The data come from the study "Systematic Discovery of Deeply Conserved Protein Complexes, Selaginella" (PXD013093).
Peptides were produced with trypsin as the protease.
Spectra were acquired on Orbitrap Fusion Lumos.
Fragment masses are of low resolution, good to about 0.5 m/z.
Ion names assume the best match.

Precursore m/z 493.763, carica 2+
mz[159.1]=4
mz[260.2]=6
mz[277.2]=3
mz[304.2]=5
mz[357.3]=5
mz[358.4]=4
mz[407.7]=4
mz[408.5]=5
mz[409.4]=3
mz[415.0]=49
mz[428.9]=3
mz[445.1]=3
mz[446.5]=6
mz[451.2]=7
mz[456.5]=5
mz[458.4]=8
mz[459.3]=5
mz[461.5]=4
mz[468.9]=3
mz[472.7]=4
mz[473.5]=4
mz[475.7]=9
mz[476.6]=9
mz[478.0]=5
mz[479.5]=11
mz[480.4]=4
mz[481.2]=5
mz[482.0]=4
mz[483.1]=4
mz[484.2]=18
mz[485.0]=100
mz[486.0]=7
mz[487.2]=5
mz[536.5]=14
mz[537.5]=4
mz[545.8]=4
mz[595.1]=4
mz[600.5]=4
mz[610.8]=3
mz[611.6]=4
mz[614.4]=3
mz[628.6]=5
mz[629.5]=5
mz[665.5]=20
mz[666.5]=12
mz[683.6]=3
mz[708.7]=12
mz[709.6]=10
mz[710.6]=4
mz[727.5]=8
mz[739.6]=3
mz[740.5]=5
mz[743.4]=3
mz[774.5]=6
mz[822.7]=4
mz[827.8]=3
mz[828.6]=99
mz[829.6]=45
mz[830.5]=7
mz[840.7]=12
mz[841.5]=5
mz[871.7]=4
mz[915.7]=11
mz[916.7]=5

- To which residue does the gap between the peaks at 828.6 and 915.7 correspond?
  The gap is 87.1, which matches serine (S), residue mass 87.0.

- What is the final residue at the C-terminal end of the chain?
  Lysine (K)

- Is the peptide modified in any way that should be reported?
  None.

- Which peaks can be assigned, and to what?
  260.2	y2 +LK
536.5	y4 +YL
665.5	y5 +E
828.6	y6 +Y
415.0	y6++
915.7	y7 +S
159.1	b2 +AS
451.2	b4 +YE
614.4	b5 +Y
727.5	b6 +L
840.7	b7 +L
304.2	b3-H2O
822.7	b7-H2O
485.0	precursor-H2O++
537.5	y4 13C
666.5	y5 13C
829.6	y6 13C
841.5	b7 13C
916.7	y7 13C

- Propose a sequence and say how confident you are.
  ASYEYLLK
Conf.: almost certain, 99%

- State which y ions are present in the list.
  y2, y4, y5, y6 and y7.